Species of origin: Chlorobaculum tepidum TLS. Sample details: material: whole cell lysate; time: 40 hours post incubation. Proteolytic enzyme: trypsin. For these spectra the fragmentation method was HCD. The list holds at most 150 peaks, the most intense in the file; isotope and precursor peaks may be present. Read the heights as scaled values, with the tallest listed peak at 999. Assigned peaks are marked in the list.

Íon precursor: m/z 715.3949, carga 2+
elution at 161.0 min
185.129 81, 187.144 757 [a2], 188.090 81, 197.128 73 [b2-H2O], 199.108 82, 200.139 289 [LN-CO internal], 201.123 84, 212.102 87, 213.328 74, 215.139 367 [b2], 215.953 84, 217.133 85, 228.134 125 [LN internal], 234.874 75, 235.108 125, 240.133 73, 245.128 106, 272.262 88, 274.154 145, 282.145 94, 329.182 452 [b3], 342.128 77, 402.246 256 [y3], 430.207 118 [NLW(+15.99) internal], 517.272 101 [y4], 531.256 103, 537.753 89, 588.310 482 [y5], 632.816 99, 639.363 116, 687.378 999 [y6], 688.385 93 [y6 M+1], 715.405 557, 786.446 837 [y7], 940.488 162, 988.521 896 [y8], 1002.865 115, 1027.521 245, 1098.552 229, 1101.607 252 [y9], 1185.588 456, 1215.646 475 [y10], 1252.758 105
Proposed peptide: TLNLW(+15.99)VVADNLR - 90%
Modified residues: oxidation on W5 | Chemical formula: C64H104N18O19 | Calculated mass: 1428.7725 Da | Mass error: +1.9 ppm | Bond coverage: 8 of 11 | Organism: Chlorobaculum tepidum | Stretches of unproven order: T1-L2, N10-R12